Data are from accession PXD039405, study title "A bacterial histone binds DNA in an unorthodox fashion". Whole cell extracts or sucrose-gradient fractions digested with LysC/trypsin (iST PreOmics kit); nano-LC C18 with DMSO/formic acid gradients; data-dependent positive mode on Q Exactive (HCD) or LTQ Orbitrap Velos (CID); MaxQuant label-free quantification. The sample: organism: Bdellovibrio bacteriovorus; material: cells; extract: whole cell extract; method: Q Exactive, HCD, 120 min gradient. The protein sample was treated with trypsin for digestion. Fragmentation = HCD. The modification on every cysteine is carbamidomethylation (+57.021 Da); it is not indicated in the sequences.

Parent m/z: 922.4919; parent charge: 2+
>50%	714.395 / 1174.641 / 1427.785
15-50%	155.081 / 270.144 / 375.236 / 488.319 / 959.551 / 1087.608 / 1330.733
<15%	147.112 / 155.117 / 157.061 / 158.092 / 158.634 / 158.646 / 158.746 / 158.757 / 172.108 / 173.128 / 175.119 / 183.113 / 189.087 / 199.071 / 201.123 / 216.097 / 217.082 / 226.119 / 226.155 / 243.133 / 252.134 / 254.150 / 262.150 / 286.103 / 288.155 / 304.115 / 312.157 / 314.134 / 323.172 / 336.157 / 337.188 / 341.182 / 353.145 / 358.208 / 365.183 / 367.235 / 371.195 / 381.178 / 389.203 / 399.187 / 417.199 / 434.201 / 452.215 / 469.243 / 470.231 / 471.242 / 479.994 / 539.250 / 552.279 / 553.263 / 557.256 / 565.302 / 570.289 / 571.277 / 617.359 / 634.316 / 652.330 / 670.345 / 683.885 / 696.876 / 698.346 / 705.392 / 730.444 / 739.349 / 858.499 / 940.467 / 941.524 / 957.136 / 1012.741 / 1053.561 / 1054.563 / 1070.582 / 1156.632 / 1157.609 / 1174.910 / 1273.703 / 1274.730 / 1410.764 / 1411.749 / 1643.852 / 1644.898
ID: LSSEPGVSQTQLEILSR (99%)
Formula: C78H134N22O29
Precursor mass error: +0.3 ppm
Cleavages seen: 15 of 16
Species: Bdellovibrio bacteriovorus
Measured neutral mass: 1842.969 Da
Ion assignments:
155.081,int PG
158.092,y1-NH3
173.128,a2
175.119,y1
183.113,b2-H2O
189.087,int SE-CO
199.071,int SE-H2O
201.123,b2
216.097,int SQ
217.082,int SE
243.133,int LE
254.150,int PGV
262.150,y2
270.144,b3-H2O
286.103,int SSE-H2O
288.155,b3
304.115,int SSE
314.134,int SEP
341.182,int PGVS
358.208,y3-NH3
371.195,int QLE
375.236,y3
389.203,a4
399.187,b4-H2O
417.199,b4
469.243,int PGVSQ
488.319,y4
553.263,b6-H2O
570.289,int PGVSQT
571.277,b6
617.359,y5
652.330,b7-H2O
670.345,b7
705.392,y13-H2O++
714.395,y13++
730.444,y6
858.499,y7
959.551,y8
1070.582,y9-NH3
1087.608,y9
1156.632,y10-H2O
1157.609,y10-NH3
1174.641,y10
1273.703,y11
1330.733,y12
1410.764,y13-NH3
1427.785,y13
1643.852,y15